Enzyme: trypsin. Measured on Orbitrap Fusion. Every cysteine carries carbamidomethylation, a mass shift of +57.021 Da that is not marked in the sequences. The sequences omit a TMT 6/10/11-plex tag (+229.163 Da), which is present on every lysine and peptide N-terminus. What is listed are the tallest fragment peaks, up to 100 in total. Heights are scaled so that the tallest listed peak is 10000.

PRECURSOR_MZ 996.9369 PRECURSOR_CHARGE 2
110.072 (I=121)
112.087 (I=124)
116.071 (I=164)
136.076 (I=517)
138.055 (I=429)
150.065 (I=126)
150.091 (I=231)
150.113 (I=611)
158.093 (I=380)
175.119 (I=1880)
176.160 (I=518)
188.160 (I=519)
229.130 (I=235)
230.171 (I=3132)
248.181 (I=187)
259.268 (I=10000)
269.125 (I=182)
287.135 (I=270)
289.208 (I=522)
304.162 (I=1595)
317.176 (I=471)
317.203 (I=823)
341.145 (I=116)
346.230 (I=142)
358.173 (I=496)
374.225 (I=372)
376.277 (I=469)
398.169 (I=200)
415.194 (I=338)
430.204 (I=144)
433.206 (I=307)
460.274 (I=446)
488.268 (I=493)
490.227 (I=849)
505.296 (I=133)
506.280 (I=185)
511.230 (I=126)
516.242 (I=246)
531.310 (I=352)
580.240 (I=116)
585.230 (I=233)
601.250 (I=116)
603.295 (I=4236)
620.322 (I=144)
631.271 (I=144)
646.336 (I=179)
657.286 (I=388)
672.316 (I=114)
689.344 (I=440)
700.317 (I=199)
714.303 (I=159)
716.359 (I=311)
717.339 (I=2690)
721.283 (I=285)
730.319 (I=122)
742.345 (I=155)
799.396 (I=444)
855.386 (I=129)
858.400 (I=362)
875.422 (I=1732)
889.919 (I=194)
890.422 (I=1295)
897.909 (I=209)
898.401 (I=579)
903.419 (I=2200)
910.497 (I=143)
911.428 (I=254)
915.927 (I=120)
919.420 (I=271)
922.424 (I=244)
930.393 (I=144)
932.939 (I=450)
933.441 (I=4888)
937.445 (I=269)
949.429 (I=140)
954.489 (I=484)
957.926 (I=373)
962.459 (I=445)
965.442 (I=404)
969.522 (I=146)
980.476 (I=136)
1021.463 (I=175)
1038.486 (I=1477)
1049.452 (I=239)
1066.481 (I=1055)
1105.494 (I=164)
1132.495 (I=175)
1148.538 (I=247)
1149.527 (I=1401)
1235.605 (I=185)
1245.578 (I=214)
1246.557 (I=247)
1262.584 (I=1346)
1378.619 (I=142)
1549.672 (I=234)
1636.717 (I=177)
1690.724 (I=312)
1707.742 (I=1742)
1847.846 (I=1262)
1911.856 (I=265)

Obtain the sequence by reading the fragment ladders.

With m/z 996.9369 and charge 2+, the precursor has a neutral mass of 1991.859 Da.

Reading the y ions from the C-terminus, with water plus a proton (19.018) as the start:
y1 175.119: +156.101 = R
y2 304.162: +129.043 = E
y3 433.206: +129.044 = E
y4 580.240: +147.034 = M(+15.99)
From the last y ion to the intact peptide (MH+): 1412.63 = a stretch that the mass alone does not identify

Starting from a proton (1.007), the b series reads from the N-terminus:
b1 317.203: +316.196 = S with the terminal +229.16
b2 374.225: +57.022 = G
b3 488.268: +114.043 = N
b4 603.295: +115.027 = D
b5 717.339: +114.044 = N
b6 903.419: +186.080 = W
b7 1066.481: +163.062 = Y

Joining the ladders at b 1066.481 and y 580.240: 347.15 = a stretch that the mass alone does not identify

Combined: SGNDNWY[gap 347.15]M[+15.9949]EER. These steps give only the mass of each gap.

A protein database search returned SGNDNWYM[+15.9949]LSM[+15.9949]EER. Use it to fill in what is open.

347.15: M[+15.9949]LS, 347.151 by calculation
Calculated mass 1991.856 Da; observed 1991.859 Da.

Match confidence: 99%
Explained peaks: b4 (603.295), whole tag (230.171), b5 (717.339), b6 (903.419), y1 (175.119), a6 (875.422), y2 (304.162), a7 (1038.486), b7 (1066.481), b1 (317.203), a1 (289.208), imm(Y) (136.076), b3 (488.268), a3 (460.274), a5 (689.344), y1-NH3 (158.093), b2 (374.225), y3-H2O (415.194), y6-CH4SO (716.359), y3 (433.206), y2-NH3 (287.135), y4-CH4SO (516.242), b7-NH3 (1049.452), b5-NH3 (700.317), a2 (346.230), imm(R-NH3) (112.087), y4 (580.240)